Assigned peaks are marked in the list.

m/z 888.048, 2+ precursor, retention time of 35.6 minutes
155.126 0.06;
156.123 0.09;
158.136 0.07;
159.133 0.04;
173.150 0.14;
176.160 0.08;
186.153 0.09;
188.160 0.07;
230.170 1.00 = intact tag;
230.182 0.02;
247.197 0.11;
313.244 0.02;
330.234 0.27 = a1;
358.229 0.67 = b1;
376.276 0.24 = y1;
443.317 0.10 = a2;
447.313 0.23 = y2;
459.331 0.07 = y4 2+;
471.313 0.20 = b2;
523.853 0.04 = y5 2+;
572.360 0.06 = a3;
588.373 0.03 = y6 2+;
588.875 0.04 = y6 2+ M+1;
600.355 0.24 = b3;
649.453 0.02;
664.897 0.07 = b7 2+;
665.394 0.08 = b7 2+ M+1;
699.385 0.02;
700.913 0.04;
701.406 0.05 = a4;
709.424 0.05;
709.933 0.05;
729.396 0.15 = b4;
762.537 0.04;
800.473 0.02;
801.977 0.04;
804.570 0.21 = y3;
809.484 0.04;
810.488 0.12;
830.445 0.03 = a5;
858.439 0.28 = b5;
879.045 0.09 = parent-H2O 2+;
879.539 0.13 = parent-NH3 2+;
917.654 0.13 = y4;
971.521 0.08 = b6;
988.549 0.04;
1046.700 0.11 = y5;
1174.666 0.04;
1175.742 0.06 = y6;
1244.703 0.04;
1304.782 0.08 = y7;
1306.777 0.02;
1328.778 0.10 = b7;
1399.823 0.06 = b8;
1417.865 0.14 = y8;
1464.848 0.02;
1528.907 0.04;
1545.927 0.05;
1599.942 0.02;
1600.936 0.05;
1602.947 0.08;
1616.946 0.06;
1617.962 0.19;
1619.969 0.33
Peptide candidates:
* [+229.1629]-QLEEEIK[+229.1629]AK[+229.1629] | 0.99
Modifications: a TMT 6/10/11-plex tag on the N-terminus, a TMT 6/10/11-plex tag on K7 and a TMT 6/10/11-plex tag on K9
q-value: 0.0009
Protein's organism: Mus musculus

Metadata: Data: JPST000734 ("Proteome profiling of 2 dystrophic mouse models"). The sample derives from Mus musculus. Conditions of this sample: strain: C57BL/6 background; material: tibialis anterior muscle; health: mixed: healthy and Duchenne muscular dystrophy models; multiplexed genotypes: wild type, mdx, mdx52 (3 mice each); fraction: IEF fraction 72. Digestion: trypsin. Spectra were acquired by HCD fragmentation; the instrument was Q Exactive.